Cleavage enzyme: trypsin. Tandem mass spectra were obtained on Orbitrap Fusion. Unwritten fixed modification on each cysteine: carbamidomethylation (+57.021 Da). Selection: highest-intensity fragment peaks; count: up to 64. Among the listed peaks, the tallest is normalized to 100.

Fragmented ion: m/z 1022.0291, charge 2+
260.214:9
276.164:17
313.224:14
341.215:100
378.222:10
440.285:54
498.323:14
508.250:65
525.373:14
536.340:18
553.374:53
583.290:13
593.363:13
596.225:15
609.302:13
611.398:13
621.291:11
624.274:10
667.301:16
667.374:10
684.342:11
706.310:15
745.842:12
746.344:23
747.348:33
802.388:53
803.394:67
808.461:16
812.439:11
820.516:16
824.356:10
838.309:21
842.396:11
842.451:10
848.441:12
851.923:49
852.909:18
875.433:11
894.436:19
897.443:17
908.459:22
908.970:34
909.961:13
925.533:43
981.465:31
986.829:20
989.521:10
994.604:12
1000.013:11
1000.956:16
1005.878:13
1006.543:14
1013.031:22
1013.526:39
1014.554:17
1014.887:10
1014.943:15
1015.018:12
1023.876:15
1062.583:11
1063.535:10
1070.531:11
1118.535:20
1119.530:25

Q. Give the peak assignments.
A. 276.16 is y2 +TR | 508.25 is y4 +MT | 894.44 is y8 | 981.47 is y9 +S | 1118.54 is y10 +H | 609.30 is y11(2+) +V | 745.84 is y14(2+) +GSE | 802.39 is y15(2+) +I | 851.92 is y16(2+) +V | 908.46 is y17(2+) +L | 341.22 is b3 +NIL | 440.29 is b4 +V | 553.37 is b5 +I | 925.53 is b9 | 1062.58 is b10 +H | 536.34 is b5-NH3 | 593.36 is b6-NH3 | 808.46 is b8-H2O | 875.43 is b17-H2O(2+) | 313.22 is a3 | 525.37 is a5 | 1013.03 is p-H2O(2+) | 1013.53 is p-NH3(2+) | 1119.53 is y10 13C

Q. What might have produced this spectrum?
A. {"NILVIGSEVHSTGLDMTTR": "99%"}

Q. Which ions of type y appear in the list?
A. y2, y4, y8, y9, y10, y11, y14, y15, y16 and y17.

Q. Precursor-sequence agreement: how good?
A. Expected m/z 1022.0306; deviation -1.5 ppm.